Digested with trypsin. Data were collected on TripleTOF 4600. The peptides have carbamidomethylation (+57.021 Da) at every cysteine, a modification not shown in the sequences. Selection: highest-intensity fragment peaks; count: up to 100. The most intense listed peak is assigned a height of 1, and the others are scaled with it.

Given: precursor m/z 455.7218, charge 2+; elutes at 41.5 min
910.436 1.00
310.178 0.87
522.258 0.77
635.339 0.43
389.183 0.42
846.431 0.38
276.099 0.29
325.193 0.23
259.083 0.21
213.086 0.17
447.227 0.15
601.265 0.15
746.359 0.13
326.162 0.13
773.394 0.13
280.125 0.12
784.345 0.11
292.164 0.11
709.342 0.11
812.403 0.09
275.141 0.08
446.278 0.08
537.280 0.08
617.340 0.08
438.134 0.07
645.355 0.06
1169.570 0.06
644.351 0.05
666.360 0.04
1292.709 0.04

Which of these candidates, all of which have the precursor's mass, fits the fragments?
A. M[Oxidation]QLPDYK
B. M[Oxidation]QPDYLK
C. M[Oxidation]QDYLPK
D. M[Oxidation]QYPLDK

It is A, M[Oxidation]QLPDYK. Counting the matched b and y ions gives 6 for A, 2 for B, 2 for C and 2 for D.

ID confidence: 0.95
Interpreted peaks: internal PD 213.086, b2 276.099, y2-H2O 292.164, y2 310.178, b3 389.183, y4 522.258, b5 601.265, y5-H2O 617.340, y5 635.339, y6-NH3 746.359, prec 910.436